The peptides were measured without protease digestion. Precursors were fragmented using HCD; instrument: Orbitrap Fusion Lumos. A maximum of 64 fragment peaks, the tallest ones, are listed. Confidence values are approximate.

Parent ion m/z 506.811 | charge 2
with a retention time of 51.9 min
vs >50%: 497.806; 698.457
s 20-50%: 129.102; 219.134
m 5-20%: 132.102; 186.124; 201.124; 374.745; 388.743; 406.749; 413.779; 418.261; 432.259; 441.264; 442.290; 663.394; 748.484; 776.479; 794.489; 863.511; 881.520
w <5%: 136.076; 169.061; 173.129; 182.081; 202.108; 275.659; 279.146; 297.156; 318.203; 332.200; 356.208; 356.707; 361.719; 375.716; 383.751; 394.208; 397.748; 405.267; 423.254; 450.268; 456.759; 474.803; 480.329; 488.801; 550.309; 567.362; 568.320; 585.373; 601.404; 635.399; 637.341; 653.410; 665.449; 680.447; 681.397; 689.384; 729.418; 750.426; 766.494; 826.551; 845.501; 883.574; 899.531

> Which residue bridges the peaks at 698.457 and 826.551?
The two peaks differ by 128.094; this matches lysine (K), residue mass 128.095.

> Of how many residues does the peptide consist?
Peptide length = 9 residues.

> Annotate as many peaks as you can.
  132.102 y1 +L
  219.134 y2 +S
  601.404 y5 +RIL
  698.457 y6 +P
  826.551 y7 +K
  413.779 y7(2+)
  883.574 y8 +G
  442.290 y8(2+)
  568.320 b5
  794.489 b7 +IL
  397.748 b7(2+)
  881.520 b8 +S
  441.264 b8(2+)
  201.124 y2-18
  680.447 y6-18
  405.267 y7-17(2+)
  169.061 b2-18
  297.156 b3-18
  394.208 b4-18
  550.309 b5-18
  275.659 b5-18(2+)
  663.394 b6-18
  332.200 b6-18(2+)
  776.479 b7-18
  388.743 b7-18(2+)
  863.511 b8-18
  432.259 b8-18(2+)
  766.494 a7
  497.806 p-18(2+)
  186.124 int. GK
  480.329 int. PRIL
  567.362 int. PRILS

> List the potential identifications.
EGKPRILSL (99%)

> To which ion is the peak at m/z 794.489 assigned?
It is b7 at m/z 794.489: the first 7 residues (EGKPRIL), charge 1+.